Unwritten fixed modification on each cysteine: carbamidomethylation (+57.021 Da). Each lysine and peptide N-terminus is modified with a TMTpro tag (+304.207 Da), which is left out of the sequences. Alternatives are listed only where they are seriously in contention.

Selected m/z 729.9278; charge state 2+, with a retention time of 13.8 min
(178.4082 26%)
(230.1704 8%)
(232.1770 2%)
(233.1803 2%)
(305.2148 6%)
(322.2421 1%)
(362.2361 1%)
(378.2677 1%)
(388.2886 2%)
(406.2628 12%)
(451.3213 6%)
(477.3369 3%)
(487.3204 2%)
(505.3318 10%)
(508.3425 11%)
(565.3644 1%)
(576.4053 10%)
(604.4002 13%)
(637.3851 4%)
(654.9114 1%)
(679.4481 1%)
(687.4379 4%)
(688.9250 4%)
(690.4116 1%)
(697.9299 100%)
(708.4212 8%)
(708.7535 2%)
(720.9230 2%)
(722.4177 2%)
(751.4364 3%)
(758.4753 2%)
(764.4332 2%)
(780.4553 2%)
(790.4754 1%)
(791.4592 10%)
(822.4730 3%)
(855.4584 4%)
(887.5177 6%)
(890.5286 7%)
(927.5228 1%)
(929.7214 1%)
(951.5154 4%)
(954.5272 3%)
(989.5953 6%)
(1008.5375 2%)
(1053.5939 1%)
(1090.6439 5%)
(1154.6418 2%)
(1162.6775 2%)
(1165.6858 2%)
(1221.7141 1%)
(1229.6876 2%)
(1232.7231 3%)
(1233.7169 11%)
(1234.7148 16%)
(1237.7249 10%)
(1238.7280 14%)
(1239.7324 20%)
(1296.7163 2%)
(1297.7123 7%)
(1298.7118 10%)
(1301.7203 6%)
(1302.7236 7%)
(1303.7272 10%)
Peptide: TVVM(ox)AEGK 99%
Elemental formula: C51[13C]14H113N11[15N]4O19S | Calculated monoisotopic mass: 1457.8409 Da | Precursor mass error: +0.1 ppm | Explained intensity: 56% | Bond coverage: 7 of 7 | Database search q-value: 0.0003 | From protein: Pleckstrin homology-like domain family A member 1 (PHLDA1, Q8WV24) | Protein's organism: Homo sapiens | Observed mass: 1457.841 Da | Specificity: one end was not made by the enzyme
Matched peaks:
(178.4082 26%) unassigned
(230.1704 8%) unassigned
(232.1770 2%) unassigned
(233.1803 2%) unassigned
(305.2148 6%) whole tag
(322.2421 1%) unassigned
(362.2361 1%) unassigned
(378.2677 1%) a1
(388.2886 2%) unassigned
(406.2628 12%) b1
(451.3213 6%) y1
(477.3369 3%) a2
(487.3204 2%) b2-18
(505.3318 10%) b2
(508.3425 11%) y2
(565.3644 1%) unassigned
(576.4053 10%) a3
(604.4002 13%) b3
(637.3851 4%) y3
(654.9114 1%) unassigned
(679.4481 1%) unassigned
(687.4379 4%) b4-64
(688.9250 4%) unassigned
(690.4116 1%) y4-18
(697.9299 100%) precursor-64(2+)
(708.4212 8%) y4
(708.7535 2%) unassigned
(720.9230 2%) precursor-18(2+)
(722.4177 2%) unassigned
(751.4364 3%) b4
(758.4753 2%) b5-64
(764.4332 2%) unassigned
(780.4553 2%) unassigned
(790.4754 1%) unassigned
(791.4592 10%) y5-64
(822.4730 3%) b5
(855.4584 4%) y5
(887.5177 6%) b6-64
(890.5286 7%) y6-64
(927.5228 1%) unassigned
(929.7214 1%) unassigned
(951.5154 4%) b6
(954.5272 3%) y6
(989.5953 6%) y7-64
(1008.5375 2%) b7
(1053.5939 1%) y7
(1090.6439 5%) unassigned
(1154.6418 2%) unassigned
(1162.6775 2%) unassigned
(1165.6858 2%) unassigned
(1221.7141 1%) unassigned
(1229.6876 2%) unassigned
(1232.7231 3%) unassigned
(1233.7169 11%) unassigned
(1234.7148 16%) unassigned
(1237.7249 10%) unassigned
(1238.7280 14%) unassigned
(1239.7324 20%) unassigned
(1296.7163 2%) unassigned
(1297.7123 7%) unassigned
(1298.7118 10%) unassigned
(1301.7203 6%) unassigned
(1302.7236 7%) unassigned
(1303.7272 10%) unassigned

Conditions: Taxonomy: Homo sapiens. Proteolytic enzyme: trypsin. Spectra were recorded on Orbitrap Fusion Lumos using HCD fragmentation.